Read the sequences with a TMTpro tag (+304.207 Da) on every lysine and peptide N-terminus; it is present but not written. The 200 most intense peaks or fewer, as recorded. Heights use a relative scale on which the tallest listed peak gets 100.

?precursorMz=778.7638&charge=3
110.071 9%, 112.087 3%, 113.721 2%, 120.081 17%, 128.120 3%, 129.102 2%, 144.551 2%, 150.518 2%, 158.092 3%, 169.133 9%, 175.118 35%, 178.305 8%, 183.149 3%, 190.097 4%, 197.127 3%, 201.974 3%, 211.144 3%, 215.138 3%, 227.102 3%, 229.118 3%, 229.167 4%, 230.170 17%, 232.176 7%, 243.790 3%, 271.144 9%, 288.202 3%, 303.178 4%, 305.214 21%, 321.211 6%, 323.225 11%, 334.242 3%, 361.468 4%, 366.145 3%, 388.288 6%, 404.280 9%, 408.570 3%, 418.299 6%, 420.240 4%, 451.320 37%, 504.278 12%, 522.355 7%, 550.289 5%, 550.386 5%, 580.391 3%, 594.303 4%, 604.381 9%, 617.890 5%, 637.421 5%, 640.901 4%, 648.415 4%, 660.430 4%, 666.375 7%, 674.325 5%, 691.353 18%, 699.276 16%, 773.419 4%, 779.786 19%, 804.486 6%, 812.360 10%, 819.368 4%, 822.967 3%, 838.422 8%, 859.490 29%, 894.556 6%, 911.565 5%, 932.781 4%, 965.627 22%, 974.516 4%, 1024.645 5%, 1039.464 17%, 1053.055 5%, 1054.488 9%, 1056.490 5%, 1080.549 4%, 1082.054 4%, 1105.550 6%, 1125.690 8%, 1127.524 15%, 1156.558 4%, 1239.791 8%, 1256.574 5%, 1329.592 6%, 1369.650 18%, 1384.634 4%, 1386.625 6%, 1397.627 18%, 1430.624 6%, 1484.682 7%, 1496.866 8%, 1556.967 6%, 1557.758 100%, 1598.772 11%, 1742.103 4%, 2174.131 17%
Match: KLDLEAW[Dioxidation]FPGSGAFR (90%)
Modified residues: dioxidation on W7; Monoisotopic mass: 2333.2665 Da; Error: +1.3 ppm; Intensity explained: 27%; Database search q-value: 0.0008; Source protein: Serine--tRNA ligase, cytoplasmic (Sars1, P26638); Location: 376-390; Organism: Mus musculus; Neutral mass: 2333.270 Da
Fragment annotation: 112.09 = imm. R-NH3; 120.08 = imm. F; 158.09 = y1-NH3; 175.12 = y1; 305.21 = whole tag; 594.30 = y6; 604.38 = b5++; 674.33 = y7-NH3; 691.35 = y7; 838.42 = y8; 965.63 = b3; 1039.46 = y9-NH3; 1056.49 = y9; 1127.52 = y10; 1256.57 = y11; 1369.65 = y12; 1484.68 = y13; 1496.87 = b7

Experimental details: The specimen is from Mus musculus. Conditions of this sample: strain: C57BL/6J; genotype: wild type; mixed in run: ages 6, 15, 24 and 30 months. Proteins were proteolysed with trypsin. The spectra were recorded on Orbitrap Fusion Lumos.